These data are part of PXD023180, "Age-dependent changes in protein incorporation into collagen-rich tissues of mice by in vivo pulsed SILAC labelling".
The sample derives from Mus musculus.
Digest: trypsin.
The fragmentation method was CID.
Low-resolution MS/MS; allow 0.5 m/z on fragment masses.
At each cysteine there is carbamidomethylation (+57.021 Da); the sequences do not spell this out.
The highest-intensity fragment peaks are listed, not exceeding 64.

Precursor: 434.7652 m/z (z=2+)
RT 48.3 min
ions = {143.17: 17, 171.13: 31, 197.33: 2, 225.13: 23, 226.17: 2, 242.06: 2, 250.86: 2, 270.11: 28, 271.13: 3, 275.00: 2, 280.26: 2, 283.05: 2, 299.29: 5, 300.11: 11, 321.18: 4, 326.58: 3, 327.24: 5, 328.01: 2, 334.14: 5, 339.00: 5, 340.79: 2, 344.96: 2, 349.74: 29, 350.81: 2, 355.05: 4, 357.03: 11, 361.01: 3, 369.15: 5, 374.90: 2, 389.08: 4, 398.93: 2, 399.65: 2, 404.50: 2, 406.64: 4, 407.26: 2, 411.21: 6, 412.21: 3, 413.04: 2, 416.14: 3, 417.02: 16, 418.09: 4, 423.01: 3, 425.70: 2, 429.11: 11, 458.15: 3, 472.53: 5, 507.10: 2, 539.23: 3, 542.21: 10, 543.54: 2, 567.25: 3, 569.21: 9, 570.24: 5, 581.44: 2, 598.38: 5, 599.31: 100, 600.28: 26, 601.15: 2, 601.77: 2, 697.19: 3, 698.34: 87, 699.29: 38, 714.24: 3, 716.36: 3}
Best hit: GLVGIEFK[Label:13C(6)] - confident
Chemical formula: C35[13C]6H67N9O11 | Theoretical neutral mass: 867.5161 Da | Intensity explained: 69% | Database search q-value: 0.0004 | Protein match: Desmoplakin (Dsp, E9Q557) | Observed mass: 867.516 Da
Peak assignments:
ion	m/z
a2	143.17
b2	171.13
a3	242.06
b3	270.11
y2	300.11
b4	327.24
y6^2	349.74
y3-H2O	411.21
y3	429.11
y4	542.21
b6	569.21
y5	599.31
y5 iso1	600.28
y6	698.34
y6 iso1	699.29
b7	716.36